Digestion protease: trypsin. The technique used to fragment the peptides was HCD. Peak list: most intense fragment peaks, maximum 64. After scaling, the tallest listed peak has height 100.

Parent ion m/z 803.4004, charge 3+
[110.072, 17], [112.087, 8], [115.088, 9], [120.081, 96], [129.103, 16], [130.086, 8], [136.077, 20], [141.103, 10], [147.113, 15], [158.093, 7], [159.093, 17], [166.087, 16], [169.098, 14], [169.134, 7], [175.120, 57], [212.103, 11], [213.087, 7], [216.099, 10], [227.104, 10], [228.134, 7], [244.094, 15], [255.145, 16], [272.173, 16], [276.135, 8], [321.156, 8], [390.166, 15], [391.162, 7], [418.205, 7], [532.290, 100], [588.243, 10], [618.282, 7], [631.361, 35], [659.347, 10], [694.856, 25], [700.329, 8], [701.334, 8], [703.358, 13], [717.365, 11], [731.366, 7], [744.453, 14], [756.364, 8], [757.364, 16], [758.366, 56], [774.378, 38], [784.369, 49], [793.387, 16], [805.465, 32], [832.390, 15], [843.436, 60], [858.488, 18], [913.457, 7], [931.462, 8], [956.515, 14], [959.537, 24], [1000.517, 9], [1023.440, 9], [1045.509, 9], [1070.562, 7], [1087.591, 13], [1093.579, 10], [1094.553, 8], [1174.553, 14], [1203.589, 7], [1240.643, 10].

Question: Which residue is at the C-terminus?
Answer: Arginine [R].

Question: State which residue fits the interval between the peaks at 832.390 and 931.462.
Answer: The peaks are 99.072 apart, matching valine (V) with residue mass 99.068.

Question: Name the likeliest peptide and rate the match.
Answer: FDGALNVDVNEFQTNLVPYPR, probability 0.99

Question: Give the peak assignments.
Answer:
| m/z | ion |
|---|---|
| 112.087 | imm(R-NH3) |
| 120.081 | imm(F) |
| 136.077 | imm(Y) |
| 158.093 | y1-NH3 |
| 175.120 | y1 |
| 216.099 | int TN |
| 228.134 | int LN |
| 244.094 | int NE |
| 255.145 | y2-NH3 |
| 272.173 | y2 |
| 276.135 | int FQ |
| 391.162 | b4 |
| 418.205 | y3-NH3 |
| 532.290 | y4 |
| 618.282 | b6 |
| 631.361 | y5 |
| 700.329 | b7-NH3 |
| 717.365 | b7 |
| 744.453 | y6 |
| 832.390 | b8 |
| 858.488 | y7 |
| 913.457 | b9-H2O |
| 931.462 | b9 |
| 959.537 | y8 |
| 1000.517 | y17-H2O++ |
| 1045.509 | b10 |
| 1070.562 | y9-NH3 |
| 1087.591 | y9 |
| 1174.553 | b11 |

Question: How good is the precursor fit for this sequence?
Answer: The calculated m/z equals 803.4009; accordingly, the error equals -0.6 ppm.

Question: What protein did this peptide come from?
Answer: Tubulin alpha chain (TUBA, Q9ZRB7), residues 244 to 264; number of other genes with the same peptide: 4.